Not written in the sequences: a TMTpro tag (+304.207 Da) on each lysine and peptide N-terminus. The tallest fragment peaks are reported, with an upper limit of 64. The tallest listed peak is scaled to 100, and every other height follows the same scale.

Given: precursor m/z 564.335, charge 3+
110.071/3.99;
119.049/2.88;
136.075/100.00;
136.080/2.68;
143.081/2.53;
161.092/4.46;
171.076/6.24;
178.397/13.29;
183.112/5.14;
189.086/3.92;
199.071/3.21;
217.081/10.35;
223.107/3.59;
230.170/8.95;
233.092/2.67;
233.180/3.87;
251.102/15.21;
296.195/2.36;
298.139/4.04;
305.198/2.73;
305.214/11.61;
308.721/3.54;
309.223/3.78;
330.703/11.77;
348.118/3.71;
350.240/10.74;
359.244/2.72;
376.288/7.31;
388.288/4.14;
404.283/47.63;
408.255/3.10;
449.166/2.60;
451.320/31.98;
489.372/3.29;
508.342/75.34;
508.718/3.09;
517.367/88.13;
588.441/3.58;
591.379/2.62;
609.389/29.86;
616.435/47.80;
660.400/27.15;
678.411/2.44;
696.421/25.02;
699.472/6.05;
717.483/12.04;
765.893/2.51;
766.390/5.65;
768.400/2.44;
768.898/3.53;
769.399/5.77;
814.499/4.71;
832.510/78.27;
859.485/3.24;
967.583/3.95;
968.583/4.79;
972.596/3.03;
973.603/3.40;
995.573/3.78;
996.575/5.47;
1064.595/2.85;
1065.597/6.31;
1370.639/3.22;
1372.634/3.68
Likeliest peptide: VIVTDYSTGK
How sure: 99%
PTMs: only the fixed ones
Theoretical neutral mass: 1689.9798 Da
Matched intensity: 79%
Cleavages seen: 9 of 9
Species: Saccharomyces cerevisiae
Precursor neutral mass: 1689.983 Da
Residues the ladder does not order: none
Ions assigned:
110.071/3.99 [unknown];
119.049/2.88 [unknown];
136.075/100.00 [immonium Y];
136.080/2.68 [unknown];
143.081/2.53 [unknown];
161.092/4.46 [internal ST-CO];
171.076/6.24 [internal ST-H2O];
178.397/13.29 [unknown];
183.112/5.14 [unknown];
189.086/3.92 [internal ST];
199.071/3.21 [internal TD-H2O];
217.081/10.35 [internal TD];
223.107/3.59 [internal YS-CO];
230.170/8.95 [unknown];
233.092/2.67 [internal YS-H2O];
233.180/3.87 [unknown];
251.102/15.21 [internal YS];
296.195/2.36 [y3-H2O(2+)];
298.139/4.04 [unknown];
305.198/2.73 [y3(2+)];
305.214/11.61 [intact tag];
308.721/3.54 [unknown];
309.223/3.78 [unknown];
330.703/11.77 [unknown];
348.118/3.71 [unknown];
350.240/10.74 [unknown];
359.244/2.72 [unknown];
376.288/7.31 [a1];
388.288/4.14 [unknown];
404.283/47.63 [b1];
408.255/3.10 [unknown];
449.166/2.60 [unknown];
451.320/31.98 [y1];
489.372/3.29 [a2];
508.342/75.34 [y2];
508.718/3.09 [unknown];
517.367/88.13 [b2];
588.441/3.58 [a3];
591.379/2.62 [y3-H2O];
609.389/29.86 [y3];
616.435/47.80 [b3];
660.400/27.15 [unknown];
678.411/2.44 [y4-H2O];
696.421/25.02 [y4];
699.472/6.05 [b4-H2O];
717.483/12.04 [b4];
765.893/2.51 [unknown];
766.390/5.65 [unknown];
768.400/2.44 [unknown];
768.898/3.53 [unknown];
769.399/5.77 [unknown];
814.499/4.71 [b5-H2O];
832.510/78.27 [b5];
859.485/3.24 [y5];
967.583/3.95 [a6];
968.583/4.79 [a6+i];
972.596/3.03 [unknown];
973.603/3.40 [unknown];
995.573/3.78 [b6];
996.575/5.47 [unknown];
1064.595/2.85 [b7-H2O];
1065.597/6.31 [unknown];
1370.639/3.22 [unknown];
1372.634/3.68 [unknown]

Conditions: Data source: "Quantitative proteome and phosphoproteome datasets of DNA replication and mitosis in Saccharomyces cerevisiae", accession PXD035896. Sample organism: Saccharomyces cerevisiae. The study profiles proteome and phosphoproteome changes during S-phase progression and mitotic arrest in budding yeast. Triplicate cultures were synchronized in G1 with alpha factor and released into fresh medium (harvested at 30 and 40 min, early and late S-phase) or into nocodazole (harvested at 90 min, mitotic arrest). Samples were multiplexed with TMT isobaric tags. Proteolytic enzyme: trypsin. These are HCD spectra.